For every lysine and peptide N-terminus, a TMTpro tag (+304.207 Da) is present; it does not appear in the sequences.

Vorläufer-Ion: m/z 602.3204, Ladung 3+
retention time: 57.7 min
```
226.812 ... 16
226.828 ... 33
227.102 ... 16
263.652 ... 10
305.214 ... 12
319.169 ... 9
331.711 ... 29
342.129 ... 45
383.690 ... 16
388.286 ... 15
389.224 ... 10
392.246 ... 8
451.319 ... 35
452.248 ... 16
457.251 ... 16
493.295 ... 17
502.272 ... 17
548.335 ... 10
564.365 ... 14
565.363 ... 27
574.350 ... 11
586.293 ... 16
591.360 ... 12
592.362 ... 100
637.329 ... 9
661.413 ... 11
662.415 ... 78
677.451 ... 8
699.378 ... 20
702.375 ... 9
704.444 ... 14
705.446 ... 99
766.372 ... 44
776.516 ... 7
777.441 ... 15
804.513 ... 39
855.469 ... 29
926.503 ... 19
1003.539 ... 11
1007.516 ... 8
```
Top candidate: M[Oxidation]GQEIAGVIEANPR - 99%
Modified residues: oxidation on M1
Precursor mass error: -4.4 ppm
Intensity explained: 21%
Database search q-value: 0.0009
Protein: 4-hydroxy-tetrahydrodipicolinate reductase (dapB, Q6MRM8)
Residues: 15-28
Taxon: Bdellovibrio bacteriovorus
Measured neutral mass: 1803.939 Da
Marked peaks: 305.214 tag ion | 452.248 b1 | 457.251 y4 | 586.293 y5 | 637.329 b3 | 699.378 y6 | 702.375 b4-CH4SO | 766.372 b4 | 855.469 y8 | 926.503 y9 | 1007.516 b7
Probable co-eluting peptide: STVIVPEDPNK (3+, m/z 603.02): 451.319 y1 | 493.295 b2 | 565.363 y2 | 592.362 b3 | 662.415 y3 | 705.446 b4 | 777.441 y4 | 804.513 b5 | 1003.539 y6

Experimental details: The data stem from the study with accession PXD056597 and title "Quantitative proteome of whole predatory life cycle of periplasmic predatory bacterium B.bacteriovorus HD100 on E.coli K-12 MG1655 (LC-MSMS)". Taxon: Bdellovibrio bacteriovorus HD100. Experimental condition: strain: HD100 and K-12 MG1655; material: cell pellet; genotype: wild type; medium: Ca/HEPES buffer. The protease here was trypsin. Acquired on Orbitrap Fusion Lumos.